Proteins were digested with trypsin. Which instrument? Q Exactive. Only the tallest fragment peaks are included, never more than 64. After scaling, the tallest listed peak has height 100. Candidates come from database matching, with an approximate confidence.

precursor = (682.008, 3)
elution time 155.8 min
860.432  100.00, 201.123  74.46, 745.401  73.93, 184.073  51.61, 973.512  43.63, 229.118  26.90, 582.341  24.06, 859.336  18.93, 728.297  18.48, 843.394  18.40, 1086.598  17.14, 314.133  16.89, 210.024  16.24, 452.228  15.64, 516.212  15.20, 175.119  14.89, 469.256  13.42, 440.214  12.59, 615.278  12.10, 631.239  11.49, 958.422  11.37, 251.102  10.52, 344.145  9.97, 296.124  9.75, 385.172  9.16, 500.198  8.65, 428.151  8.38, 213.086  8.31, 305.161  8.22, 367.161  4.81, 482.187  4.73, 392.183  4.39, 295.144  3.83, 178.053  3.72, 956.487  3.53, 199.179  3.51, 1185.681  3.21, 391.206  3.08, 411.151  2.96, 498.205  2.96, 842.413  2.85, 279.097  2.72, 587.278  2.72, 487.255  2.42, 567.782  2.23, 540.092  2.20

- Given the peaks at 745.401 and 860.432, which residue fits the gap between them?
  The interval measures 115.031 and matches asparagine (N) with deamidation, residue mass 115.027.

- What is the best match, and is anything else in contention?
  DLDPDTAMVLIN[+0.9840]YIFFR
ID confidence: 99%

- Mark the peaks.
  y1+ at 175.119, a2+ at 201.123, int(DP) at 213.086, b2+ at 229.118, int(N[+0.9840]Y-CO) at 251.102, int(N[+0.9840]Y) at 279.097, int(FF) at 295.144, int(PDT-H2O) at 296.124, y2-NH3+ at 305.161, int(PDT) at 314.133, b3+ at 344.145, int(PDTA) at 385.172, int(IN[+0.9840]Y) at 392.183, y3-NH3+ at 452.228, y3+ at 469.256, y7++ at 487.255, int(PDTAM) at 516.212, y4+ at 582.341, int(PDTAMV) at 615.278, y5+ at 745.401, y14-NH3++ at 842.413, y6-NH3+ at 843.394, y6+ at 860.432, y7-NH3+ at 956.487, b9+ at 958.422, y7+ at 973.512, y8+ at 1086.598, y9+ at 1185.681

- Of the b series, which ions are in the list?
  b2, b3 and b9.

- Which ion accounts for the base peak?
  The m/z 860.432 peak is y6+, meaning the last 6 residues (NYIFFR), charge 1+.